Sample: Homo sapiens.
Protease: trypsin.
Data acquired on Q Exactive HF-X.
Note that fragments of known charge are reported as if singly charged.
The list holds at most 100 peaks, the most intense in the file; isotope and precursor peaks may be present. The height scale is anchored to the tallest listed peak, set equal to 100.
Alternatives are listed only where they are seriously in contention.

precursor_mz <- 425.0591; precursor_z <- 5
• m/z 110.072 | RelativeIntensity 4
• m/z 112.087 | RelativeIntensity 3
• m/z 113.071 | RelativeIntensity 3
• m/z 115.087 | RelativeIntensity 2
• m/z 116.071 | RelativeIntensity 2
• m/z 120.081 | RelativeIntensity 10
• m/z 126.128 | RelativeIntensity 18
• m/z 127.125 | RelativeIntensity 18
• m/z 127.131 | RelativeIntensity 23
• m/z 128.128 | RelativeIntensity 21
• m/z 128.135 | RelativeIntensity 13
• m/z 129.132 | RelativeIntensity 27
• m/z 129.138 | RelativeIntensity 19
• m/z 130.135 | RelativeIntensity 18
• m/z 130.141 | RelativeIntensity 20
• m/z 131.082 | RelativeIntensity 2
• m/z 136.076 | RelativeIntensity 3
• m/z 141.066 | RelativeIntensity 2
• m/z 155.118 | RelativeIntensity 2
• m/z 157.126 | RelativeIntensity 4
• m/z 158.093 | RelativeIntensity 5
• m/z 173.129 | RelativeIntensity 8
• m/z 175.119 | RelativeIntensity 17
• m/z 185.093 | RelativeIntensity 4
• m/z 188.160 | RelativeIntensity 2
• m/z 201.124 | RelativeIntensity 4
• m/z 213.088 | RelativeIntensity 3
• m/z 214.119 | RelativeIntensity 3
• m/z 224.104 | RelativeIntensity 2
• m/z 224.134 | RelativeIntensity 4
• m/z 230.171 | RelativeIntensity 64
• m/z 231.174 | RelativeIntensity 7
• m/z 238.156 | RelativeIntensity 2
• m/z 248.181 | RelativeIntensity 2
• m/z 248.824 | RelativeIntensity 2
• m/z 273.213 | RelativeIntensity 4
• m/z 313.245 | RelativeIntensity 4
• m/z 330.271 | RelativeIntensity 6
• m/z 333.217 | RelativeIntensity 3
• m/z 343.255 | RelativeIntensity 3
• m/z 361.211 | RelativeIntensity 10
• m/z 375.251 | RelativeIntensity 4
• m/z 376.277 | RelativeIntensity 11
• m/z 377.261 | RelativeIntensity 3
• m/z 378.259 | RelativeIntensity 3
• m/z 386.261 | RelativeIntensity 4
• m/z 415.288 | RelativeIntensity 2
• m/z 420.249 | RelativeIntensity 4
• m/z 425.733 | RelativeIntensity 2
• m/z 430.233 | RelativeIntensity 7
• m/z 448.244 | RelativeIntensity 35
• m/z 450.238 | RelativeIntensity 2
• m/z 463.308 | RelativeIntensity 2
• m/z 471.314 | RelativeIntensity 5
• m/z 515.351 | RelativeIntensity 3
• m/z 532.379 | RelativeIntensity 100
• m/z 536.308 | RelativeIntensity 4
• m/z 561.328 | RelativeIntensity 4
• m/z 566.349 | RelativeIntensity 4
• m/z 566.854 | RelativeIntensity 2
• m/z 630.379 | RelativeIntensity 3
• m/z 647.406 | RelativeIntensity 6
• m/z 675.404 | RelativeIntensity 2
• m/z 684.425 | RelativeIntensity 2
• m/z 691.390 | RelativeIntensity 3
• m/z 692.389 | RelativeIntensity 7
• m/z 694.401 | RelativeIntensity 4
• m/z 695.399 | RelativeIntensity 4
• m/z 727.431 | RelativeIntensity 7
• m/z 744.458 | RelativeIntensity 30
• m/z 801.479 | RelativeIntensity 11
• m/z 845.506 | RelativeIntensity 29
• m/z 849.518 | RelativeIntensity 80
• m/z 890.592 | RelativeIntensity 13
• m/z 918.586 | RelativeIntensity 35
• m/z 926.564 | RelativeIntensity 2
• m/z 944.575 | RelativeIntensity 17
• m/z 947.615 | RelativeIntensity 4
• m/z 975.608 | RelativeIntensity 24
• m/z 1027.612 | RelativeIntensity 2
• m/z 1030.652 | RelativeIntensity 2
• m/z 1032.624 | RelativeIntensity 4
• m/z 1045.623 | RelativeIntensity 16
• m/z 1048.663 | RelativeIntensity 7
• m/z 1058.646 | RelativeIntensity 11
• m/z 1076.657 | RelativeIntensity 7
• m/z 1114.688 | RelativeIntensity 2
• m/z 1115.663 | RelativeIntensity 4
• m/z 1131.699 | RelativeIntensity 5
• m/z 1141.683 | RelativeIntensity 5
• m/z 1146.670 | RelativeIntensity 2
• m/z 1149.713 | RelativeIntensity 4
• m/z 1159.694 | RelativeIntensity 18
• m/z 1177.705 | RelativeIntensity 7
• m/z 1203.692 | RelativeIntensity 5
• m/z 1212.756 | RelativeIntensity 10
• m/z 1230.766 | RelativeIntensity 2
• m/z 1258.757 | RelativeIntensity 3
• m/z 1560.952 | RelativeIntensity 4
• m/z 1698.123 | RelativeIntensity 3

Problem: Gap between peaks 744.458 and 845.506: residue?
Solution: The residue mass of threonine (T) is 101.048, which matches the gap of 101.048.

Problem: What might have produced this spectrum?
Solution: (tmt)-MSLK(tmt)GTTVTPDK(tmt)R
ID confidence: high

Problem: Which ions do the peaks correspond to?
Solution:
mz,ion
112.09,imm(R-NH3)
126.13,reporter ion
127.13,reporter ion
127.13,reporter ion
128.13,reporter ion
128.14,reporter ion
129.13,reporter ion
129.14,reporter ion
130.14,reporter ion
130.14,reporter ion
158.09,y(1)-NH3
173.13,internal SL-CO
175.12,y(1)
185.09,internal PD-CO
201.12,internal SL
213.09,internal PD
230.17,intact tag
231.17,intact tag 13C
248.82,y(4)^3+
333.22,a(1)
361.21,b(1)
415.29,internal K(tmt)G
420.25,a(2)
430.23,b(2)-H2O
448.24,b(2)
515.35,y(2)-NH3
532.38,y(2)
561.33,b(3)
630.38,y(3)-NH3
647.41,y(3)
727.43,y(4)-NH3
744.46,y(4)
845.51,y(5)
890.59,a(4)
918.59,b(4)
926.56,y(6)-H2O
944.58,y(6)
947.62,a(5)
975.61,b(5)
1027.61,y(7)-H2O
1045.62,y(7)
1048.66,a(6)
1058.65,b(6)-H2O
1076.66,b(6)
1146.67,y(8)
1149.71,a(7)
1159.69,b(7)-H2O
1177.71,b(7)
1203.69,y(9)
1258.76,b(8)-H2O
1560.95,y(10)